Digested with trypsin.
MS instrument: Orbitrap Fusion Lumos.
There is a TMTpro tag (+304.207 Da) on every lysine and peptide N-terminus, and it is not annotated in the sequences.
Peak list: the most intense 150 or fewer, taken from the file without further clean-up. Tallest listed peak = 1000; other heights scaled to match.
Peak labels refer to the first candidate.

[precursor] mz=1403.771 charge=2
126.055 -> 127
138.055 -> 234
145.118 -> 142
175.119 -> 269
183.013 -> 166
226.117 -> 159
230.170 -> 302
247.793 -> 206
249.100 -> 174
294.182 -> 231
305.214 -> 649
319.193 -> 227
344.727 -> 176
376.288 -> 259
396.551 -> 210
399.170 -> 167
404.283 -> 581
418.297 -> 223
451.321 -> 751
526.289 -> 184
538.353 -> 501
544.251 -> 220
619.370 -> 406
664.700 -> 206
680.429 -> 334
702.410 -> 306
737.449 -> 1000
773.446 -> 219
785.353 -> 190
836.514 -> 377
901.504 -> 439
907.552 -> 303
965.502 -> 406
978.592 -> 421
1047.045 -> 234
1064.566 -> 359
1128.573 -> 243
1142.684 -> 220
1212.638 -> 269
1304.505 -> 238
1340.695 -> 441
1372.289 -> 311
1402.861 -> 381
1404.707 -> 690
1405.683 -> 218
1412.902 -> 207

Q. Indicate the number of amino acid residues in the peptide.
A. Residue count: 21.

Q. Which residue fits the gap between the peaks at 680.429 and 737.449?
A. It works out to 57.020, which fits glycine (G) (residue mass 57.021).

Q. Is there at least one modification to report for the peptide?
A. Yep: oxidation on M4.

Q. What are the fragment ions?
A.
451.321 → y1 +K
538.353 → y2 +S
680.429 → y4 +AA
737.449 → y5 +G
836.514 → y6 +V
907.552 → y7 +A
978.592 → y8 +A
404.283 → b1 +V
619.370 → b3 +SQ
965.502 → b6 +M[Oxidation]AQ
1128.573 → b7 +Y
702.410 → b4-CH4SO
773.446 → b5-CH4SO
901.504 → b6-CH4SO
1064.566 → b7-CH4SO
376.288 → a1
305.214 → intact tag

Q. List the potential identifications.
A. VSQM[Oxidation]AQYFEPLTLAAVGAASK (prob. 0.99)

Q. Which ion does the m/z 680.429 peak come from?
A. The signal at m/z 680.429 corresponds to y4, namely the last 4 residues (AASK), charge 1+.

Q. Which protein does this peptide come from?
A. Talin-1 (Tln1, P26039), residues 1731 to 1751.

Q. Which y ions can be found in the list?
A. y1, y2, y4, y5, y6, y7 and y8.

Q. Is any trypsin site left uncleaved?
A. Missed sites: 0.